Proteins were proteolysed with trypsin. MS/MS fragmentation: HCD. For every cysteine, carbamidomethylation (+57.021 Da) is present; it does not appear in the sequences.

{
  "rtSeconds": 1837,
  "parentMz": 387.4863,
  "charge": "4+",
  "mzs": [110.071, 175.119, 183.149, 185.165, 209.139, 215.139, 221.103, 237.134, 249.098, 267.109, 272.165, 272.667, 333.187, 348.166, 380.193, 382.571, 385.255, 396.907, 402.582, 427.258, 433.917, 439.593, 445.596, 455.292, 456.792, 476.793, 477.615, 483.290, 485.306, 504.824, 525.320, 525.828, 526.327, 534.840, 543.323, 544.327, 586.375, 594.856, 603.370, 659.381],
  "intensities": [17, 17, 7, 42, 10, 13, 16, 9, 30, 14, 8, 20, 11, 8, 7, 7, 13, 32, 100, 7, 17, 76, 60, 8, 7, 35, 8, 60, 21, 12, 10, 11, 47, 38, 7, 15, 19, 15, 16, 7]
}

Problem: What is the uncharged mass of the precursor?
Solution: 1545.916 Da = 4 × (m/z − 1.00728).

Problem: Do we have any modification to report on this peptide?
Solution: The answer is no.

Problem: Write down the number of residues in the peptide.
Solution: A total of 13 residues.

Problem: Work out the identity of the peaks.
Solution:
* 175.119 = y1 +R
* 485.306 = y8++
* 534.840 = y9++ +V
* 603.370 = y10++ +H
* 402.582 = y10+++
* 445.596 = y11+++ +E
* 483.290 = y12+++ +L
* 427.258 = y7-NH3++
* 476.793 = y8-NH3++
* 526.327 = y9-NH3++
* 594.856 = y10-NH3++
* 659.381 = b6-H2O
* 185.165 = a2
* 209.139 = int HV-CO
* 237.134 = int HV
* 249.098 = int EH-H2O
* 267.109 = int EH
* 380.193 = int LEH
* 110.071 = immonium H

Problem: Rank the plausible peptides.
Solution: VLEHVVRVNARVR
Assignment confidence: 99%
Next best: none close

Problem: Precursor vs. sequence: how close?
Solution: A theoretical m/z of 387.4877 puts the error at -3.5 ppm.

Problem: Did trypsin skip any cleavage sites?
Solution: missed=2; after R7 and R11.

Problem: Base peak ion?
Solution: The peak at m/z 402.582 is assigned to y10+++, which represents the last 10 residues (HVVRVNARVR), charge 3+.